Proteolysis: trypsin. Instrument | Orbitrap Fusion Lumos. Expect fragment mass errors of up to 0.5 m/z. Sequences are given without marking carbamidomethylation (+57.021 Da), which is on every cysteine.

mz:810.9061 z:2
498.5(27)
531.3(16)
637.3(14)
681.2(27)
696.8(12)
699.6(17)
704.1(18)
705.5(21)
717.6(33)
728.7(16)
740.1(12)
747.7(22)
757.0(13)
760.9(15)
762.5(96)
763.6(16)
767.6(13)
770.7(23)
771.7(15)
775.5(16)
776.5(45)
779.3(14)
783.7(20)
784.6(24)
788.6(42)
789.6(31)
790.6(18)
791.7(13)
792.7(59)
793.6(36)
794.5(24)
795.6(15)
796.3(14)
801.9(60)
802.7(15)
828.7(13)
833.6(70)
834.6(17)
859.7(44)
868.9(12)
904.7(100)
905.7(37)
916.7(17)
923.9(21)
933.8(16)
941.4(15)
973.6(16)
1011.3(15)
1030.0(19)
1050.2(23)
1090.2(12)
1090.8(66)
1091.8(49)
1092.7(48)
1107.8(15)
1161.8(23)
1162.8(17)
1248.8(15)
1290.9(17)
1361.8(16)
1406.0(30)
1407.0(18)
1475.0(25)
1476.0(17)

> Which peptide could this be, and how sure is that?
SKDEAWAAGGSGMLLK, very high, 99%

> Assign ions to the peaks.
y10: 904.7
y8: 762.5
y9: 833.6
y11: 1090.8
prec-H2O 2+: 801.9
y11 isotope: 1091.8
b8: 859.7
b7: 788.6
y10 isotope: 905.7
b6: 717.6
y14: 1406.0
b15: 1475.0
y12: 1161.8
y7: 705.5
y14 isotope: 1407.0
b9: 916.7
b15 isotope: 1476.0
b6-H2O: 699.6
y9 isotope: 834.6
y12 isotope: 1162.8
y13: 1290.9
b10: 973.6
y8 isotope: 763.6
b14: 1361.8
b13: 1248.8
y15 2+: 767.6